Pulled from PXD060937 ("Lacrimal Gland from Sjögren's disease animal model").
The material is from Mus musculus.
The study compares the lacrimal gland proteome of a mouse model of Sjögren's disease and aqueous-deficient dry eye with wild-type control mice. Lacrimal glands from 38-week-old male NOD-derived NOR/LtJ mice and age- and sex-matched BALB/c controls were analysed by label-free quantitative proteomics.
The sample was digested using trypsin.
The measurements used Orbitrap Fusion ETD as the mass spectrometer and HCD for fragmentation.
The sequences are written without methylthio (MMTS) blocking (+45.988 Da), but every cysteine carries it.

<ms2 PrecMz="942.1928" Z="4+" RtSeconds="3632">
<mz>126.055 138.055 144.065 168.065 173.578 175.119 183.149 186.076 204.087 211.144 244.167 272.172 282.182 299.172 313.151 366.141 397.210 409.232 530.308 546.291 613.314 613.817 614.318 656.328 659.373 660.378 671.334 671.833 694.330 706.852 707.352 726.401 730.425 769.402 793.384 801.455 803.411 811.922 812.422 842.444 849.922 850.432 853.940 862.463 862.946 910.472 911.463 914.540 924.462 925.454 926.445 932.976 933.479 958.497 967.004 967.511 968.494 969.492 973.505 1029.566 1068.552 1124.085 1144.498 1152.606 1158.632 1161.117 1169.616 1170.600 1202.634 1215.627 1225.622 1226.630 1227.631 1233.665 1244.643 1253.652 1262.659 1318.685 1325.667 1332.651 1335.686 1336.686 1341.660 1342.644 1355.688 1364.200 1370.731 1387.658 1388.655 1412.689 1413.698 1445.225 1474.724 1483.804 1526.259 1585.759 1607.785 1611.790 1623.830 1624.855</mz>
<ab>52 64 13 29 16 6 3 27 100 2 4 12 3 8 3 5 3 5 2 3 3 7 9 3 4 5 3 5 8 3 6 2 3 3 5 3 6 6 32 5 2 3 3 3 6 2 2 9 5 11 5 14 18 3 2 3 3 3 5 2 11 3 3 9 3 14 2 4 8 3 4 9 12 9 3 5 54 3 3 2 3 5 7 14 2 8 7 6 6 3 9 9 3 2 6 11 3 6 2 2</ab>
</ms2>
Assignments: y1 +R at 175.119, y4 +NIQ at 530.308, y6 +SI at 730.425, y7 +A at 801.455, y8 +L at 914.540, y9 +D at 1029.566, y11 +GF at 1233.665, y12 +H at 1370.731, y13 +I at 1483.804, y17++ at 967.004, y10-H2O at 1158.632, y11-H2O at 1215.627, y17-NH3++ at 958.497, b8-H2O at 933.479, ox HexNAc fragment at 138.055, ox HexNAc fragment at 144.065, ox HexNAc-2H2O at 168.065, ox HexNAc-H2O at 186.076, ox HexNAc at 204.087, ox HexHexNAc at 366.141, Y0++ at 1161.117, Y1++ at 1262.659, Y1+Fuc++ at 1335.686, Y2++ at 1364.200, Y3++ at 1445.225, Y4++ at 1526.259, y17++ iso1 at 967.511
Candidate: LFQPN[Glycan:HexNAc4Hex3Fuc1]HTIHGFDLASINIQR
Reliability: 0.90
Modifications: an N-glycan of composition HexNAc4Hex3Fuc1 on N5
Share of listed intensity explained: 47%
Bond coverage: 10 of 19
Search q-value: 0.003
Neutral mass: 3764.742 Da